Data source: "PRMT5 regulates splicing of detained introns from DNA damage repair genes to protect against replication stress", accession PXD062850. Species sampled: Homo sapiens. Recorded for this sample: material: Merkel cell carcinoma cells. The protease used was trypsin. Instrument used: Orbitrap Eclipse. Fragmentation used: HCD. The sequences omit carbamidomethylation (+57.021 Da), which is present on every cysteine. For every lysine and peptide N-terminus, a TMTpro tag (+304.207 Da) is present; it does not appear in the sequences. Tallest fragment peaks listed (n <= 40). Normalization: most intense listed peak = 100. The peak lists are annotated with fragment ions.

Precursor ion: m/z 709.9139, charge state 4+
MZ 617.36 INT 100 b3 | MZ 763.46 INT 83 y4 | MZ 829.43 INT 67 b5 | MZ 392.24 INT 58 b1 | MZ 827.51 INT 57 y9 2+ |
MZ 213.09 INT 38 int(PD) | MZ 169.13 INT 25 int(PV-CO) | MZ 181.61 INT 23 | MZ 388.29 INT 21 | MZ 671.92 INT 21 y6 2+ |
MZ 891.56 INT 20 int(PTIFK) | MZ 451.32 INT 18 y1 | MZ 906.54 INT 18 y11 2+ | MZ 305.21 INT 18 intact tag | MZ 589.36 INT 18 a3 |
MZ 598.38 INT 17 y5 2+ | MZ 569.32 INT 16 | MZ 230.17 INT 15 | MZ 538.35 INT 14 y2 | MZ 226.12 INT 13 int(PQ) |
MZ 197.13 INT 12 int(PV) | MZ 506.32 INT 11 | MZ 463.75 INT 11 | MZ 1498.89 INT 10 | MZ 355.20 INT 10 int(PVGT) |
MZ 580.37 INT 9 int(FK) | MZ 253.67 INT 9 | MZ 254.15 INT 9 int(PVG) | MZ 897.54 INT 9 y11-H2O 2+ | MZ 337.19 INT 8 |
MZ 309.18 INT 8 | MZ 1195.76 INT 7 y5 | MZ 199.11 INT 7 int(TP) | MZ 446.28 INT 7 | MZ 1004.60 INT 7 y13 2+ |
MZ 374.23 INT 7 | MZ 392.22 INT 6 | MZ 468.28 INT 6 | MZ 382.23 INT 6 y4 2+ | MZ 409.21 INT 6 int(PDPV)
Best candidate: SPQPDPVGTPTIFKPQSK [99%]
Modified residues: only the fixed ones
Chemical formula: C111[13C]21H213N25[15N]6O36
Mass error: -1.8 ppm
Protein: Proliferation marker protein Ki-67 (MKI67, P46013)
Location: 2223-2240
Organism: Homo sapiens
Neutral mass: 2835.626 Da